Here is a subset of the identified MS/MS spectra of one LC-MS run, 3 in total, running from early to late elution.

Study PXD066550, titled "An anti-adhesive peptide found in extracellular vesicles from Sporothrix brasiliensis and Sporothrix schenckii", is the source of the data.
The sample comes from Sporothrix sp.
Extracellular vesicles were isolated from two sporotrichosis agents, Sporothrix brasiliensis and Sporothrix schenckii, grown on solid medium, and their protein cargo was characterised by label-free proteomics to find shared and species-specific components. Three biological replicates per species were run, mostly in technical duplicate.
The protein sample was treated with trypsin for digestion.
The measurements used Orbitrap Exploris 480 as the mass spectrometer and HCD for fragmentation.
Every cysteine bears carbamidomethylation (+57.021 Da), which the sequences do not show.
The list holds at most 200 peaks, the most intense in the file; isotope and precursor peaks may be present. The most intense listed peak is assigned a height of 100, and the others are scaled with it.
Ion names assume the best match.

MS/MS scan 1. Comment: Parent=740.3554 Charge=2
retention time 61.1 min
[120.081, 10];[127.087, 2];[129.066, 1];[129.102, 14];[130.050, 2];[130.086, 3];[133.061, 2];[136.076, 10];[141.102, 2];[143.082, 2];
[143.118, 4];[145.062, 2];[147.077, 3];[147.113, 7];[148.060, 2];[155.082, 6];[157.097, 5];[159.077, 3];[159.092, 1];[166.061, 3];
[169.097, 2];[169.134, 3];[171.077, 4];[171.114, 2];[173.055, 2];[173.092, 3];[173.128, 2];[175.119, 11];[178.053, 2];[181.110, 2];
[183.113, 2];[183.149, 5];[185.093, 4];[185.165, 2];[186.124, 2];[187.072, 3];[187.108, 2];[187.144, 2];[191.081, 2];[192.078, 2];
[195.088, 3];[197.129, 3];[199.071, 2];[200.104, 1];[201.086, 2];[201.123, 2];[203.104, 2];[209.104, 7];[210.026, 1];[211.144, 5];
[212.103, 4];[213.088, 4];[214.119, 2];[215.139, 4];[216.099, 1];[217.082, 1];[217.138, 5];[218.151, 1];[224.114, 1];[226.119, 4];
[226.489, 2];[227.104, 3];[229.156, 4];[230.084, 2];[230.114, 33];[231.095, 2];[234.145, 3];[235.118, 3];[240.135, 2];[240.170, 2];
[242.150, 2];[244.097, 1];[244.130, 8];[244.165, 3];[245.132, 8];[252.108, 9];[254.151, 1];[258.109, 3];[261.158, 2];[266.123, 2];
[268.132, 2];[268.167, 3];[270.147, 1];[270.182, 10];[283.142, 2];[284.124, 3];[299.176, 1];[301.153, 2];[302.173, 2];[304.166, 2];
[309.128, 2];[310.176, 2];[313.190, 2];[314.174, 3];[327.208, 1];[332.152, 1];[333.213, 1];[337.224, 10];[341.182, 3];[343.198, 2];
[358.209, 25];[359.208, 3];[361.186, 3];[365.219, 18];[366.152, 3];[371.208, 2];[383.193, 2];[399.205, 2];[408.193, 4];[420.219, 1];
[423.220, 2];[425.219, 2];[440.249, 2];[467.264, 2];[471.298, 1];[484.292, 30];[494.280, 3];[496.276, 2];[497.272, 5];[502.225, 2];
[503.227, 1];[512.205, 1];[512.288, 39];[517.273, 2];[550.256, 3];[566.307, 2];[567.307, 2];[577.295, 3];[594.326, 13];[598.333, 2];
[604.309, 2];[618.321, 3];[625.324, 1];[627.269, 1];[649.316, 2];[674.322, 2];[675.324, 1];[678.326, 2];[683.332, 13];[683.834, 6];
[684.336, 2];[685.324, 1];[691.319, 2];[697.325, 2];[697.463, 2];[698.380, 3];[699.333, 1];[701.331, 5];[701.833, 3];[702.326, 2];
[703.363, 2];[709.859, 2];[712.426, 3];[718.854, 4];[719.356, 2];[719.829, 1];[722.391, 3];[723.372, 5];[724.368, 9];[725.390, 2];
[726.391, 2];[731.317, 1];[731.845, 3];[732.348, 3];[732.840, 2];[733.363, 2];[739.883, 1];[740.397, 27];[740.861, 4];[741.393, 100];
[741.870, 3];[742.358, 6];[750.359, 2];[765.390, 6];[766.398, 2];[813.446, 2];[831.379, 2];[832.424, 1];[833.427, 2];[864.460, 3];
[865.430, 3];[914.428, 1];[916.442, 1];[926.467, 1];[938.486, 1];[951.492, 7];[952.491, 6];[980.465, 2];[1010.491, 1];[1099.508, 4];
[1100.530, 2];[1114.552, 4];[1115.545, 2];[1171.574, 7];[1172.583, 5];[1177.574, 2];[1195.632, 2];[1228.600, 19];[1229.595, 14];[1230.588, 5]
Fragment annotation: 175.119 y1 +R, 361.186 y3 +GE, 517.273 y5 +GV, 618.321 y6 +T, 765.390 y7 +F, 864.460 y8 +V, 951.492 y9 +S, 1114.552 y10 +Y, 1171.574 y11 +G, 1228.600 y12 +G, 683.332 y13++ +H, 252.108 b2 +[Carbamyl]-AH, 309.128 b3 +G, 366.152 b4 +G, 674.322 y13-H2O++, 224.114 a2, 731.845 prec-NH3++, 214.119 internal-GVG, 120.081 immonium F, 136.076 immonium Y, 683.834 y13++ iso1, 684.336 y13++ iso2, 732.348 prec-NH3++ iso1, 766.398 y7 iso1, 952.491 y9 iso1, 1172.583 y11 iso1, 1229.595 y12 iso1, 1230.588 y12 iso2
Peptide matches: {"[Carbamyl]-AHGGYSVFTGVGER": "85%", "something else": "15%"}
Modified residues: carbamylation on the N-terminus; Chemical formula: C64H94N20O21; Stretches of unproven order: G10-V11, G12-E13

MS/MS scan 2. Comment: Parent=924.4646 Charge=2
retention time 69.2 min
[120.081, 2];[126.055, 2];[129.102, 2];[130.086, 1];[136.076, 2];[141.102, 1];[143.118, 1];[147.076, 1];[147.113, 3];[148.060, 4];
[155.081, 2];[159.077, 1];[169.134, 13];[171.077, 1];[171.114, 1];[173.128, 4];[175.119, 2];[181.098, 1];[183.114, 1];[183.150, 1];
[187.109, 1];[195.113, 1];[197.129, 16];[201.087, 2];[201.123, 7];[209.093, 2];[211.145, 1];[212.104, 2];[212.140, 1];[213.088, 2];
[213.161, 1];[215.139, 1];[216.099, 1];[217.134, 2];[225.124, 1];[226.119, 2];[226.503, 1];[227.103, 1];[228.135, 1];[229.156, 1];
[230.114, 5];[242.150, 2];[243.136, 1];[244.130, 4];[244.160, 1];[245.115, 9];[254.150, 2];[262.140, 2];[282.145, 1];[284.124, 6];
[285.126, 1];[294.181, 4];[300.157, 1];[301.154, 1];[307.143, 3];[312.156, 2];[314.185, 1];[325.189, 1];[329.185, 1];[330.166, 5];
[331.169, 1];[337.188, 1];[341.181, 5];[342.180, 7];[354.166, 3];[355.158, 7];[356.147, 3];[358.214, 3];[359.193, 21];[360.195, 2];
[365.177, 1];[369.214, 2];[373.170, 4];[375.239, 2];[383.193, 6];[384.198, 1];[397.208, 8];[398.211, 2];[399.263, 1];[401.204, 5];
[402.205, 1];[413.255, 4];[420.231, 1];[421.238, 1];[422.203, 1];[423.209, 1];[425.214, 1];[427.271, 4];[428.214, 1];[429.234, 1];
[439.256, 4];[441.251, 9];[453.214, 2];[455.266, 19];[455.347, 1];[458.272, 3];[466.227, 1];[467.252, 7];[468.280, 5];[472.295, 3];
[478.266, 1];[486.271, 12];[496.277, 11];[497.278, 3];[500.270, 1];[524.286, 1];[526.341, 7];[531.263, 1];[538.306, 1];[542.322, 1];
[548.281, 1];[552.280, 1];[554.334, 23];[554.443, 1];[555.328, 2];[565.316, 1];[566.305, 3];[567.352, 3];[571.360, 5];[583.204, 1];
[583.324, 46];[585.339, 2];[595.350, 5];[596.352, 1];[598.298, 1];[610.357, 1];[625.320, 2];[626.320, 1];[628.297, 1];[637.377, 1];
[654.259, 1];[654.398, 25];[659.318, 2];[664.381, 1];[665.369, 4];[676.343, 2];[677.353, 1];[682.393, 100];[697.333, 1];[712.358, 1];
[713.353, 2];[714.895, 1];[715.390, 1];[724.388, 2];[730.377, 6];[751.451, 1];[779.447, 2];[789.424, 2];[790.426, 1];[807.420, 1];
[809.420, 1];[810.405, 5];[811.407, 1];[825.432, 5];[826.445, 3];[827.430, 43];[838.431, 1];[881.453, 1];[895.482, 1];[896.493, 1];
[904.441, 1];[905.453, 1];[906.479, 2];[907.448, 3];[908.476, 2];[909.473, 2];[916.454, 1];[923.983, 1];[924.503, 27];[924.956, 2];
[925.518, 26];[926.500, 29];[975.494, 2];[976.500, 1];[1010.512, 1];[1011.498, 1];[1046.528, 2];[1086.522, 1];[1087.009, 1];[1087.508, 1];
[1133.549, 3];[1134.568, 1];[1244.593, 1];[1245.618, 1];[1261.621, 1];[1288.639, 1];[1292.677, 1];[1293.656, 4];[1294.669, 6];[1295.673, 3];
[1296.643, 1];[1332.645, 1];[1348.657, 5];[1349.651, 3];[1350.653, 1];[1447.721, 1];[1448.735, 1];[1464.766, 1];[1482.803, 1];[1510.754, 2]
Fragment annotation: 147.113 y1 +K, 307.143 y2 +C, 420.231 y3 +I, 548.281 y4 +Q, 676.343 y5 +Q, 789.424 y6 +I, 975.494 y8 +AD, 1046.528 y9 +A, 1133.549 y10 +S, 1261.621 y11 +Q, 1348.657 y12 +S, 1447.721 y13 +V, 201.123 b2 +SL, 330.166 b3 +E, 401.204 b4 +A, 500.270 b5 +V, 129.102 y1-H2O, 130.086 y1-NH3, 531.263 y4-NH3, 659.318 y5-NH3, 1244.593 y11-NH3, 183.114 b2-H2O, 312.156 b3-H2O, 383.193 b4-H2O, 173.128 a2, 331.169 b3 iso1, 384.198 b4-H2O iso1, 402.205 b4 iso1, 790.426 y6 iso1, 976.500 y8 iso1, 1349.651 y12 iso1, 1350.653 y12 iso2, 1448.735 y13 iso1
Peptide matches: {"SLEAVSQSAADIQQICK": "90%"}
Modified residues: only the fixed ones; Chemical formula: C76H130N22O29S; Protein match: 60S ribosomal protein L9B (RPL9B, A0ABP0CZ82); Position in protein: 152-168; Stretches of unproven order: S1-L2, A10-D11

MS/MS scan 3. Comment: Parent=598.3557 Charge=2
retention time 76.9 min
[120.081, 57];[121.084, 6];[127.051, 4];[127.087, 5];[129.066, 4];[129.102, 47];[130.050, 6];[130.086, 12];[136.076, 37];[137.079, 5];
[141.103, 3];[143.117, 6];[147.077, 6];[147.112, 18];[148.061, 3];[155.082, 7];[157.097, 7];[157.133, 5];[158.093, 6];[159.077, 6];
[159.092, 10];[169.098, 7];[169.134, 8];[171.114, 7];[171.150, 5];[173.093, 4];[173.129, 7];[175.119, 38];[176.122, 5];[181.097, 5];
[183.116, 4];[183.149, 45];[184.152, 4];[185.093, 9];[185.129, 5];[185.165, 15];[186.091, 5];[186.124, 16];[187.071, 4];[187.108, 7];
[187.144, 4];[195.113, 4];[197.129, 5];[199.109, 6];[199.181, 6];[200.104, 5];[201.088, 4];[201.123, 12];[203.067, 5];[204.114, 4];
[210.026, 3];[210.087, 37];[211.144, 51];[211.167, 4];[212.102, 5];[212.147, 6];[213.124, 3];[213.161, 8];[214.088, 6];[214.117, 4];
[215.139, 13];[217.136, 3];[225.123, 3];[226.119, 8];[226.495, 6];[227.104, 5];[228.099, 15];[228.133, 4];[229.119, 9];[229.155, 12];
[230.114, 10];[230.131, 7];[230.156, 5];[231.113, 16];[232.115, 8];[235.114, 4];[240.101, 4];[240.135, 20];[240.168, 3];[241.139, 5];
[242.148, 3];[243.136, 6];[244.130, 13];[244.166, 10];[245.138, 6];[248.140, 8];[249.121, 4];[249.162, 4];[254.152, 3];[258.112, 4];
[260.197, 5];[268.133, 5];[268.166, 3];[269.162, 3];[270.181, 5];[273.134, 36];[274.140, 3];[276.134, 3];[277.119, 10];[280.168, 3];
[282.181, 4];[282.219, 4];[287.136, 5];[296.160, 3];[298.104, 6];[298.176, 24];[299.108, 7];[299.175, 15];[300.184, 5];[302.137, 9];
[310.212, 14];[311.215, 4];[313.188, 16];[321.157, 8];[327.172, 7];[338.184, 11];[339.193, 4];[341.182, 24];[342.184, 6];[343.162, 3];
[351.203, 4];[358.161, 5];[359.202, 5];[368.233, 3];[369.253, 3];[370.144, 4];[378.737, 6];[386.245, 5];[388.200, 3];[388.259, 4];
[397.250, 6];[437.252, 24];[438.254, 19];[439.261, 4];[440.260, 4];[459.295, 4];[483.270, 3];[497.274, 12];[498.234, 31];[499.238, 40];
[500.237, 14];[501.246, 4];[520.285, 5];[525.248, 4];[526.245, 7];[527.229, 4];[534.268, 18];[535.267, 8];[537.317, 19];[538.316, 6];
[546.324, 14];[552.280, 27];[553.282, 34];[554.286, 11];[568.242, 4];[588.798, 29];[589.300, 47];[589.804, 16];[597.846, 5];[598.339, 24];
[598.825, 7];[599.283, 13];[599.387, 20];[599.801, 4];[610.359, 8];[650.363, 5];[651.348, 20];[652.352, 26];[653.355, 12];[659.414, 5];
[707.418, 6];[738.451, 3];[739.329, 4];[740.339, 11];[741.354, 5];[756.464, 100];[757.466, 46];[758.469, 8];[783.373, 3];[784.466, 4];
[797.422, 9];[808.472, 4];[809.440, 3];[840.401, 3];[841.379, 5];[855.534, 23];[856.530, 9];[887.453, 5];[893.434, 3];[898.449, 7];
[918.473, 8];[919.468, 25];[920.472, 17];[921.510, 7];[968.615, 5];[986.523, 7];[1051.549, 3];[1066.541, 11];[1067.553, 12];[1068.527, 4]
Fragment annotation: 147.112 y1 +K, 260.197 y2 +L, 388.259 y3 +Q, 459.295 y4 +A, 546.324 y5 +S, 659.414 y6 +I, 756.464 y7 +P, 378.737 y7++, 855.534 y8 +V, 968.615 y9 +I, 228.099 b2 +[Carbamyl]-SP, 341.182 b3 +I, 440.260 b4 +V, 808.472 b8, 129.102 y1-H2O, 130.086 y1-NH3, 738.451 y7-H2O, 210.087 b2-H2O, 200.104 a2, 313.188 a3, 342.184 b3 iso1, 757.466 y7 iso1, 758.469 y7 iso2, 856.530 y8 iso1
Peptide matches: {"[Carbamyl]-SPIVPISAQLK": "90%"}
Modified residues: carbamylation on the N-terminus; Chemical formula: C54H94N14O16; Stretches of unproven order: S1-P2